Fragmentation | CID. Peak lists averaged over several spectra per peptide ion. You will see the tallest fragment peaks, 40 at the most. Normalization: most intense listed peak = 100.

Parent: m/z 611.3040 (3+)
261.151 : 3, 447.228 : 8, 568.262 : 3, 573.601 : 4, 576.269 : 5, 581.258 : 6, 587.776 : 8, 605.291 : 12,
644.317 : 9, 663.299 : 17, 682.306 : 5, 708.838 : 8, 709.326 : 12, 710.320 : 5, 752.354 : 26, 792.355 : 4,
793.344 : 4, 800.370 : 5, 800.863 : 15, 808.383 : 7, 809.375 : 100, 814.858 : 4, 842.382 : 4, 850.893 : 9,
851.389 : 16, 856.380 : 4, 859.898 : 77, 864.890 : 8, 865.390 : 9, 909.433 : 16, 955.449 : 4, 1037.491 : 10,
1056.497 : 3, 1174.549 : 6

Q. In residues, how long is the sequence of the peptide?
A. 15 residues in total.

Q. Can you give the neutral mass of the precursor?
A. Take the m/z, subtract 1.00728, multiply what remains by 3, and you get 1830.890 Da.

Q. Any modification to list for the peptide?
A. Modifications to report: none.

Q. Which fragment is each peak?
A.
- y2, 261.151
- y3, 447.228
- y4, 576.269
- y5, 663.299
- y7, 909.433
- y8, 1037.491
- y9, 1174.549
- y9²⁺, 587.776
- y10²⁺, 644.317
- y11²⁺, 708.838
- y12²⁺, 752.354
- y13²⁺, 809.375
- y14²⁺, 859.898
- y14³⁺, 573.601
- y6-H2O, 792.355
- y6-NH3, 793.344
- y13-H2O²⁺, 800.370
- y13-NH3²⁺, 800.863
- y14-H2O²⁺, 850.893
- y14-NH3²⁺, 851.389
- precursor-H2O³⁺, 605.291

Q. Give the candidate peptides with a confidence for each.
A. LTNSELHQVFSEWNK
Estimated probability: 99%